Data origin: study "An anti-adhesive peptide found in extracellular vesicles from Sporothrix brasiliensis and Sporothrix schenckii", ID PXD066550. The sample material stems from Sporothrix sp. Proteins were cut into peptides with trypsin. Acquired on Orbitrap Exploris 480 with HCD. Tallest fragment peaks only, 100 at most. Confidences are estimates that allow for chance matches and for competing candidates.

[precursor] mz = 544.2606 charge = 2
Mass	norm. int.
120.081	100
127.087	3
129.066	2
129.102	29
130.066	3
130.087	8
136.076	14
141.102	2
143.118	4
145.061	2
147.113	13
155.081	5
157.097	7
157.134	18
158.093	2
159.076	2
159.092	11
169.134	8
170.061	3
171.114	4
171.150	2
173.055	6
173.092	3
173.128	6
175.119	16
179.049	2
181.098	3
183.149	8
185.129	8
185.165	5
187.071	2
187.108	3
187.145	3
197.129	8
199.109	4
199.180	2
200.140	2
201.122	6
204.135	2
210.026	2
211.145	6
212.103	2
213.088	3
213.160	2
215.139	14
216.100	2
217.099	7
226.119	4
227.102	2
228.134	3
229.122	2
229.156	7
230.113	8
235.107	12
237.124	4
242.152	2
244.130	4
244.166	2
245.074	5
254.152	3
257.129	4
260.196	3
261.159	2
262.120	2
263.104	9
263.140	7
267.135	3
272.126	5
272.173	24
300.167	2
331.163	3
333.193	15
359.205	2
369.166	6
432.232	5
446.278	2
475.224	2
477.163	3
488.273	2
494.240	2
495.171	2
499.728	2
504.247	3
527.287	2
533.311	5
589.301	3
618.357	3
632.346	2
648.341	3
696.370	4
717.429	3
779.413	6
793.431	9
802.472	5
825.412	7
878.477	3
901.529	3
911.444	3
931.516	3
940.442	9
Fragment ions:
imm F: 120.08
y1-H2O: 129.10
y1-NH3: 130.09
imm Y: 136.08
y1: 147.11
imm W: 159.09
a2: 235.11
b2: 263.10
y2: 333.19
y3: 446.28
int DEYS: 495.17
y4: 533.31
y5: 696.37
y6: 825.41
y7: 940.44
Top hit: FDEYSIWK - very strong
Modified residues: none | Calculated mass: 1086.5022 Da | Bond coverage: 7 of 7